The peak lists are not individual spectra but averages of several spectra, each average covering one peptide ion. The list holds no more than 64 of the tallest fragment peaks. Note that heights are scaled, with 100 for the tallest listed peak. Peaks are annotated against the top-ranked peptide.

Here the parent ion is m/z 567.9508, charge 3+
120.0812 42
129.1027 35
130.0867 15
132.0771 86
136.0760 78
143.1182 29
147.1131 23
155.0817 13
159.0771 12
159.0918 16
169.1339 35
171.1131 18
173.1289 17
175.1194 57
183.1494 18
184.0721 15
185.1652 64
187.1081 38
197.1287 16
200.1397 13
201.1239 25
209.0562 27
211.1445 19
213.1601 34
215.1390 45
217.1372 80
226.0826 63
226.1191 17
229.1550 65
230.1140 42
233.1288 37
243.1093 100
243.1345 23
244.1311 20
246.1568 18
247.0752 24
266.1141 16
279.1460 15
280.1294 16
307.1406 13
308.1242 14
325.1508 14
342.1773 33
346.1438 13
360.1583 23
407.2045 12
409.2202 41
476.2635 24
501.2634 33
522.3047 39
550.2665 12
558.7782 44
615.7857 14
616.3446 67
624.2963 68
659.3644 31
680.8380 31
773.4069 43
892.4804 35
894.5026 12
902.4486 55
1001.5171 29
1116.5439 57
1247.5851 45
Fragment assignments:
136.0760,immonium Y
175.1194,y(1)+
185.1652,int VI-CO
213.1601,int VI
226.0826,b(2)-NH3+
243.1093,b(2)+
246.1568,y(2)+
247.0752,int MD
325.1508,b(3)-NH3+
342.1773,b(3)+
346.1438,int MDV
360.1583,int IMD
409.2202,y(3)+
501.2634,y(8)++
522.3047,y(4)+
550.2665,y(9)-NH3++
558.7782,y(9)++
615.7857,y(10)-NH3++
624.2963,y(10)++
659.3644,y(5)+
680.8380,y(11)++
773.4069,y(6)+
902.4486,y(7)+
1001.5171,y(8)+
1116.5439,y(9)+
1247.5851,y(10)+
Matches:
- NQVIMDVENHLYAR | 99%
Bonds covered: 12 of 13

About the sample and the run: Biological source: Escherichia coli. Which fragmentation method? HCD.